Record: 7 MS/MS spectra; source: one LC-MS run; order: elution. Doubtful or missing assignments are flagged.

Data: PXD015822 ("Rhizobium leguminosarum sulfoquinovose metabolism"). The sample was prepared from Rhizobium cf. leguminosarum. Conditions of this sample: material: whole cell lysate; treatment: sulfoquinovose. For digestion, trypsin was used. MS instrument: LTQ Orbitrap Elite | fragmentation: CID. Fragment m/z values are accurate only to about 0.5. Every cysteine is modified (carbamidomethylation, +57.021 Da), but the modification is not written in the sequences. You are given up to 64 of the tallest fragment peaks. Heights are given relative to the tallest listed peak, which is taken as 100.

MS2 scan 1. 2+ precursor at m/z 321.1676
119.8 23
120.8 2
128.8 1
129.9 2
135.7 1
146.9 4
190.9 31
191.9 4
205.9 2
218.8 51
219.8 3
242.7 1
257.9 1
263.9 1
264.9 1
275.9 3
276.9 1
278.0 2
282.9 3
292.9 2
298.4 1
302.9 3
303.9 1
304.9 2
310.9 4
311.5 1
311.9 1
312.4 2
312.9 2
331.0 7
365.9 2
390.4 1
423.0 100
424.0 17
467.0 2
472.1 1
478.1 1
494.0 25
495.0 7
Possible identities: no reliable match

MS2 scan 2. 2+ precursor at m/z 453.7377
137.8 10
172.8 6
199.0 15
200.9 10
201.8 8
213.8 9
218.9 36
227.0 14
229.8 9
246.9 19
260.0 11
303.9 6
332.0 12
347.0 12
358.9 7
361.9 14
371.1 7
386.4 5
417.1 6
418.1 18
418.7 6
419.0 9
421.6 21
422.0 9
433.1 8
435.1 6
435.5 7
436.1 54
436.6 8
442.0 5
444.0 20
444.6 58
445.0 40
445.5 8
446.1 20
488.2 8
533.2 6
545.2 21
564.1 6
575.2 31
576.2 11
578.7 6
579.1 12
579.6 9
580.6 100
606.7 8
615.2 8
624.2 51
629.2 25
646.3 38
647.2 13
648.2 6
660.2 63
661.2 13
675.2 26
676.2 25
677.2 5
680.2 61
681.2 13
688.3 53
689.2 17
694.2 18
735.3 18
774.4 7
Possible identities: {"VFDVVDGR": "low", "AM[Oxidation]LSALER": "very low"}
More than one peptide fits the precursor and some of the fragments.
Peaks accounted for (first sequence):
218.9	a2+
246.9	b2+
347.0	y3+
361.9	b3+
433.1	a4+
444.6	p-H2O++
545.2	y5+
660.2	y6+
661.2	y6+ 13C
675.2	b6+

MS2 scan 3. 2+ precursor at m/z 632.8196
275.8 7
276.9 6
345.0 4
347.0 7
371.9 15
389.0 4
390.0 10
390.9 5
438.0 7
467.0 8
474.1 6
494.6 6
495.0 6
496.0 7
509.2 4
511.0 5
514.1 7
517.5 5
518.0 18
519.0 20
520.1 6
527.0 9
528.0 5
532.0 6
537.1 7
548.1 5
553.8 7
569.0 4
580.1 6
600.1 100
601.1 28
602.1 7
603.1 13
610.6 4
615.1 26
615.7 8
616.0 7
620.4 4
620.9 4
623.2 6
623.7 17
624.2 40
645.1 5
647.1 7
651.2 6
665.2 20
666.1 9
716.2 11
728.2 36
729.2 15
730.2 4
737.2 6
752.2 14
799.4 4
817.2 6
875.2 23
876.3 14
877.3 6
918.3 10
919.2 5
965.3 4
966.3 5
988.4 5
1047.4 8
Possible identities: {"EFLFQPEQAR": "low"}
Peaks accounted for:
371.9	b3-H2O+
390.0	b3+
438.0	y7++
494.6	y8++
509.2	a4+
519.0	b4-H2O+
520.1	b4-H2O+ 13C
537.1	b4+
600.1	y5+
601.1	y5+ 13C
623.7	p-H2O++
647.1	b5-H2O+
665.2	b5+
666.1	b5+ 13C
728.2	y6+
729.2	y6+ 13C
875.2	y7+
876.3	y7+ 13C
988.4	y8+

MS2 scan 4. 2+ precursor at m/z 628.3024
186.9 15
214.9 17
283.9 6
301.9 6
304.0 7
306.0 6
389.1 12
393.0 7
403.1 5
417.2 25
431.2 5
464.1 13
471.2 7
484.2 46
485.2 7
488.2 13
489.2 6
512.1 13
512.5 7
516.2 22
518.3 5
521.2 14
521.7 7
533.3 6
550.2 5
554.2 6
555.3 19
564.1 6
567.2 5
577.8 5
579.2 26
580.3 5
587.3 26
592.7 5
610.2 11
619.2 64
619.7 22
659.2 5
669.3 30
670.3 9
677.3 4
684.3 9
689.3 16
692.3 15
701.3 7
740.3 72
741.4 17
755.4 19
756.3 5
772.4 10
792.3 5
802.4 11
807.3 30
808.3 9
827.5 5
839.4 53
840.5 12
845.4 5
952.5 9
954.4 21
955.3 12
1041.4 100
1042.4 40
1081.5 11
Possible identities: unidentified

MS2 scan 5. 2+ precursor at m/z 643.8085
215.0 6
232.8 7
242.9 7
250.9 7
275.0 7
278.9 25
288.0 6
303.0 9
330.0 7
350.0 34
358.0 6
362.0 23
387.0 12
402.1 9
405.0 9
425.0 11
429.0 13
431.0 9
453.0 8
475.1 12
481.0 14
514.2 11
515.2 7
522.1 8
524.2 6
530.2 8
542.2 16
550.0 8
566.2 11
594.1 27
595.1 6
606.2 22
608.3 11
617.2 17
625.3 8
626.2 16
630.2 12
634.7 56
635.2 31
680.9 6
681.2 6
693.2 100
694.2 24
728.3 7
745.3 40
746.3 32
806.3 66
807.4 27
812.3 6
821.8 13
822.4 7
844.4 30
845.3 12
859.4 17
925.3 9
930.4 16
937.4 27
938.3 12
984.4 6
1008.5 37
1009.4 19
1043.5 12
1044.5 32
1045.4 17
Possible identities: {"YDAMLSMLSAGK": "very high"}
Modified residues: none
Molecular formula: C55H91N13O18S2
Calculated mass: 1285.6046 Da
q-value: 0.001
Order not shown by the fragments: Y1-D2, A10-K12
Peaks accounted for:
250.9	a2+
275.0	y3+
278.9	b2+
350.0	b3+
362.0	y4+
453.0	a4+
475.1	y5+
481.0	b4+
566.2	a5+
594.1	b5+
595.1	b5+ 13C
606.2	y6+
634.7	p-H2O++
681.2	b6+
693.2	y7+
694.2	y7+ 13C
806.3	y8+
807.4	y8+ 13C
812.3	b7+
925.3	b8+
937.4	y9+
938.3	y9+ 13C
984.4	a9+
1008.5	y10+
1009.4	y10+ 13C

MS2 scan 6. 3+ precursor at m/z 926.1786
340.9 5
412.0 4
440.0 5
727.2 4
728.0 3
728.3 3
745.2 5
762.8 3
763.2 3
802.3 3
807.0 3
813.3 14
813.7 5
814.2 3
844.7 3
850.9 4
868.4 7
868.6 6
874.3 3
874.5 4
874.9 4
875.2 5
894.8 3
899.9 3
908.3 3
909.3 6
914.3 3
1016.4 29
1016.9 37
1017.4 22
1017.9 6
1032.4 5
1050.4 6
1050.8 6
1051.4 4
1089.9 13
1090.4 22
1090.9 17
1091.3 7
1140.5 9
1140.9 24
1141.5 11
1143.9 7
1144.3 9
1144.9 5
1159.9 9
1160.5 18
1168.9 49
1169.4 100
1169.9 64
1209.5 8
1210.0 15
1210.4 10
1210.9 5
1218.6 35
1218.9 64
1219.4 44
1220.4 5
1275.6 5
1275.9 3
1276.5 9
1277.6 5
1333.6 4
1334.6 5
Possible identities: {"GVAIVGTFPADSHPPIIYPIAILAESK": "low"}
Peaks accounted for:
763.2	y14++
813.3	y23+++
875.2	y16++
1016.9	y19++
1090.4	y20++
1140.9	y21++
1160.5	y22-H2O++ or y22-NH3++
1169.4	y22++
1210.0	y23-H2O++ or y23-NH3++
1218.9	y23++

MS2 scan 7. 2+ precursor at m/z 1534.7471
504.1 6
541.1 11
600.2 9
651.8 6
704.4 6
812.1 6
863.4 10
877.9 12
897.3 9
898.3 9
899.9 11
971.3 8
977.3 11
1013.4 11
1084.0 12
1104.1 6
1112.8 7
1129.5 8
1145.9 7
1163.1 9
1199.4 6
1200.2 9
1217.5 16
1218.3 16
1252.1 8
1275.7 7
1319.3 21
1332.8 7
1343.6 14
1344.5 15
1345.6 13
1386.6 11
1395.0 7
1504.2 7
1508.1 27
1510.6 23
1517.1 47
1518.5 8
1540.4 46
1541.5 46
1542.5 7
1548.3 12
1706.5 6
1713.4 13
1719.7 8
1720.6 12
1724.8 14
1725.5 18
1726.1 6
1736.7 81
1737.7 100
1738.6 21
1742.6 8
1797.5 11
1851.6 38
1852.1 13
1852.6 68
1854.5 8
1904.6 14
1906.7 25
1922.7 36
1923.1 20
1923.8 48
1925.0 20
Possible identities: {"FDGIIVETTGLADPVPVAQTFFMDDDVR": "high"}
Modified residues: none
Molecular formula: C138H210N32O45S
Calculated mass: 3067.4849 Da
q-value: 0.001
Order not shown by the fragments: F1-L11, P14-V15, P16-V17, A18-Q19, T20-F21, F22-D24, D25-R28
Peaks accounted for:
504.1	y4+
897.3	y7+
1199.4	b12-H2O+
1217.5	b12+
1332.8	b13+
1344.5	y11+
1345.6	y11+ 13C
1510.6	b15-H2O+
1540.4	y13+
1541.5	y13+ 13C
1719.7	y15-NH3+
1724.8	b17+
1736.7	y15+
1737.7	y15+ 13C
1851.6	y16+
1906.7	b19-NH3+
1922.7	y17+
1923.8	b19+
1925.0	b19+ 13C